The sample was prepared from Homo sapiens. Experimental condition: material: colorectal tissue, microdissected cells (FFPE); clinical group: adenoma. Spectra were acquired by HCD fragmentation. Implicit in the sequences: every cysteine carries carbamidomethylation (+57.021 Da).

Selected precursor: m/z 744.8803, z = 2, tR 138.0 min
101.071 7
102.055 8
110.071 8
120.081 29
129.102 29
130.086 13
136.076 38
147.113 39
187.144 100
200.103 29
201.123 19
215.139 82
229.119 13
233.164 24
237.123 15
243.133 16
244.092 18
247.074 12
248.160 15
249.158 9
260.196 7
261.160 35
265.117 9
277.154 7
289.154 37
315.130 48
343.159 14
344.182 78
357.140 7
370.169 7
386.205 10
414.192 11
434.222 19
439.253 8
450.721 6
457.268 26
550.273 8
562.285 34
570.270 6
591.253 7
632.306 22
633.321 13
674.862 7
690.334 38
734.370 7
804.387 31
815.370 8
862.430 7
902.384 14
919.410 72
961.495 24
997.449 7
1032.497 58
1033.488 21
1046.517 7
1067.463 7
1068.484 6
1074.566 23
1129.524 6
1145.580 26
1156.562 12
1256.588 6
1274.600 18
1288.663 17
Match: TLELLDNGAGADATK
Estimated confidence: high, 99%
Formula: C62H105N17O25
Backbone bonds with an ion: 11 of 14
Protein match: Calcium-activated chloride channel regulator 1 (CLCA1, A8K7I4)
Location: 639-653
Protein's organism: Homo sapiens
Stretches of unproven order: T1-L2, G10-A11, D12-A13
Peak labels:
  102.055 imm E
  129.102 y1-H2O
  130.086 y1-NH3
  147.113 y1
  187.144 a2
  200.103 int(AGA)
  201.123 int(LD-CO)
  215.139 b2
  229.119 int(LD)
  243.133 int(LE)
  244.092 int(GAD)
  248.160 y2
  315.130 int(AGAD)
  343.159 int(LDN)
  344.182 b3
  434.222 y4
  439.253 b4-H2O
  457.268 b4
  562.285 y6
  633.321 y7
  690.334 y8
  804.387 y9
  902.384 y10-NH3
  919.410 y10
  1032.497 y11
  1145.580 y12